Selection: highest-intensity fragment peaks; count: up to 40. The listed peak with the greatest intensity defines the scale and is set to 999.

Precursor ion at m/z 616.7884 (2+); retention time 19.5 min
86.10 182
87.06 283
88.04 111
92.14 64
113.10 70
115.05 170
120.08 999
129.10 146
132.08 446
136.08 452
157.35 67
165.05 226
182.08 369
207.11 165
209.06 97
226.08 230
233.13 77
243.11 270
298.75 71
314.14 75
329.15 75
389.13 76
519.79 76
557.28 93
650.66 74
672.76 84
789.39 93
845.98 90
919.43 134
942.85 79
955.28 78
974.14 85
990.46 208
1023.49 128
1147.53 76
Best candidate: NQASRPYSFY
Chance of being right: 99%
Alternative assignments: none
Modifications: none | Elemental formula: C56H77N15O17 | Precursor mass error: +0.0 ppm | Matched intensity: 53% | Taxon: Homo sapiens | Order not fixed by the main ion series: N1-Q2, S4-R5, P6-S8
Peak annotations: 120.08 immonium F, 136.08 immonium Y, 182.08 y1+, 87.06 a1+, 243.11 b2+, 226.08 b2-NH3+, 990.46 y8+, 919.43 y7+, 557.28 b5+, 314.14 b3+, 329.15 y2+

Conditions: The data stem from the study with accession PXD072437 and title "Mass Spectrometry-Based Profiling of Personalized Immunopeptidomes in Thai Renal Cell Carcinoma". Taxon: Homo sapiens. Sample details: material: kidney tumour tissue; clinical group: renal cell carcinoma; extract: HLA class I immunopeptides (W6/32 immunoprecipitation); fraction: 2. No protease step here; the peptides were measured undigested. The mass spectrometer used for acquisition was Q Exactive HF.